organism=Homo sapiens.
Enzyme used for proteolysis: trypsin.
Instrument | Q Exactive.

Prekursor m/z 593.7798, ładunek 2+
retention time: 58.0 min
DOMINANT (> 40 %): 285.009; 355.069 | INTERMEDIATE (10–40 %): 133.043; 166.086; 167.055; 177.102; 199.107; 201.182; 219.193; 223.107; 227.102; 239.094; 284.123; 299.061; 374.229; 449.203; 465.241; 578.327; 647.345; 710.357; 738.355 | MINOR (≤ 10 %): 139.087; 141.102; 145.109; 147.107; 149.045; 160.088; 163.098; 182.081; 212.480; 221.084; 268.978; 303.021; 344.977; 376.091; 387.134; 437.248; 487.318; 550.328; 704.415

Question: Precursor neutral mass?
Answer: From (m/z − 1.00728) × 2 we get 1185.545 Da.

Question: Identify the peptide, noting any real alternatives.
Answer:
* (+304.21)-C(+57.02)LC(+57.02)PEGF, 0.95

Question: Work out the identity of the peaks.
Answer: 133.043 imm. C(cam) | 166.086 y1 | 223.107 y2 | 284.123 internal-PEG | 387.134 internal-C(+57.02)PE | 437.248 a1 | 449.203 y4 | 465.241 b1 | 550.328 a2 | 578.327 b2 | 710.357 a3 | 738.355 b3

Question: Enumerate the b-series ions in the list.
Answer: b1, b2 and b3.

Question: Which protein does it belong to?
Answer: Protein delta homolog 2 (DLK2, Q6UY11), residues 198 to 204 (shared; other genes: 2).